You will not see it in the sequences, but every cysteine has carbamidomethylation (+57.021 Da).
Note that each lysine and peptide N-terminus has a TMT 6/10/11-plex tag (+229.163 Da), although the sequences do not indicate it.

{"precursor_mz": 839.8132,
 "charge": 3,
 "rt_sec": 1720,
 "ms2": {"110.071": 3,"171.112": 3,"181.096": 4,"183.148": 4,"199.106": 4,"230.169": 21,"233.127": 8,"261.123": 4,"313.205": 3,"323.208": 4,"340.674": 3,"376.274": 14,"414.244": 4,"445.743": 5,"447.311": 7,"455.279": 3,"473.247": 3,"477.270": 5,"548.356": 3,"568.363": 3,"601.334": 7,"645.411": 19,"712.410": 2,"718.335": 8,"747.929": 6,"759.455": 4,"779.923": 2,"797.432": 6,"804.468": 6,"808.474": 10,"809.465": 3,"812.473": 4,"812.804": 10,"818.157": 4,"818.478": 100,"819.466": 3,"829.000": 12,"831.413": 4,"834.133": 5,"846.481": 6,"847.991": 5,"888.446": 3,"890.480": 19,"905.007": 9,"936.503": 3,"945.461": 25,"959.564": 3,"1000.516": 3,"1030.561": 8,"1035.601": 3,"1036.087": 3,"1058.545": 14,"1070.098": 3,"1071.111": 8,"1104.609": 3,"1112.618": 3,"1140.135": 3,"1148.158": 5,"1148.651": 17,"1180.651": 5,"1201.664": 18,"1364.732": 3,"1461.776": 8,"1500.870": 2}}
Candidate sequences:
#1 M[Oxidation]AAINDRPIIFALSNPTAK (very strong, 99%)
Cleavages seen: 10 of 18; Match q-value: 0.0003; Source protein: Malic enzyme (LOC121108229, A0A8V0YCT5); Protein positions: 432-450; Protein's organism: Gallus gallus; Residues the ladder does not order: A3-D6, R7-A12
Fragment ions: 230.169 [whole tag] | 323.208 [y4 2+] | 376.274 [y1] | 447.311 [y2] | 455.279 [b3-CH4SO] | 548.356 [y3] | 568.363 [b4-CH4SO] | 645.411 [y4] | 759.455 [y5] | 779.923 [b12 2+] | 797.432 [b6-CH4SO] | 818.478 [precursor-CH4SO 3+] | 829.000 [y13 2+] | 834.133 [precursor-NH3 3+] | 846.481 [y6] | 959.564 [y7] | 1000.516 [b7-NH3] | 1035.601 [y17 2+] | 1071.111 [y18 2+]
Likely interfering peptide: DQMNIGGLPYPTLPLHEAPAR (3+), giving 414.244 [y4] | 718.335 [b4] | 831.413 [b5] | 888.446 [b6] | 890.480 [y8] | 945.461 [b7] | 1058.545 [b8] | 1104.609 [y10] | 1201.664 [y11] | 1364.732 [y12] | 1461.776 [y13]

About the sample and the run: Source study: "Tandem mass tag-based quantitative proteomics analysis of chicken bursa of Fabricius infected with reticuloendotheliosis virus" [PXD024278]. The sample is from Gallus gallus. The study examines how reticuloendotheliosis virus infection changes the proteome of the chicken bursa of Fabricius over time. Uninfected control chickens were compared with chickens 7, 14, 21 and 28 days after intraperitoneal infection, three chickens per group, using TMT labelling with all groups pooled in each multiplexed set. Recorded for this sample: strain: specific-pathogen-free chicken; material: bursa of Fabricius; fraction: 5. Proteolysis: trypsin. MS instrument: Q Exactive Plus | fragmentation: HCD.